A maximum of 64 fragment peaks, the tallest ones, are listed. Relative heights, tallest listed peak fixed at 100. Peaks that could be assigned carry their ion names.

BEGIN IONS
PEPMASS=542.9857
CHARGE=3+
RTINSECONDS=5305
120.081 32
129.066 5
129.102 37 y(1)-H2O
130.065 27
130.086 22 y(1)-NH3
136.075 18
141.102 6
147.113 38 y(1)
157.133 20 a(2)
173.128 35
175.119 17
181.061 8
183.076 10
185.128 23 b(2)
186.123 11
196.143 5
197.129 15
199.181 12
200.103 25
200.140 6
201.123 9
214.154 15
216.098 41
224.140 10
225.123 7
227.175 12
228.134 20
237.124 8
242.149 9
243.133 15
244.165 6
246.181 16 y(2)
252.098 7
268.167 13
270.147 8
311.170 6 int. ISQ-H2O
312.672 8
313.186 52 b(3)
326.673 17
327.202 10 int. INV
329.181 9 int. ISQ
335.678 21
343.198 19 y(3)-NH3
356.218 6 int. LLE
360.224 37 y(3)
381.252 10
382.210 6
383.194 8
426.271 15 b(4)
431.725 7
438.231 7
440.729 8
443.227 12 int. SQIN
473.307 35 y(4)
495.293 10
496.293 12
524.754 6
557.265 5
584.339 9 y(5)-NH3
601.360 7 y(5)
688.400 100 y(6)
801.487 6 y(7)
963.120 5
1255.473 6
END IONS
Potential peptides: {"IAQLLEASISQINVK": "99%"}
Modifications: none
Calculated mass: 1625.9352 Da
Precursor mass error: +0.0 ppm
Matched intensity: 46%
Source protein: 2-C-methyl-D-erythritol 2,4-cyclodiphosphate synthase (ispF, A0A0B6AHS0)
Protein positions: 118-132
Neutral mass: 1625.935 Da

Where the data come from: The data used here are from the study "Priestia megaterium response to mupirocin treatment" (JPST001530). The sample comes from Priestia megaterium NBRC 15308 = ATCC 14581. Experimental condition: strain: NBRC 15308 (ATCC 14581). Proteins were subjected to digestion with trypsin. These spectra were measured on Q Exactive.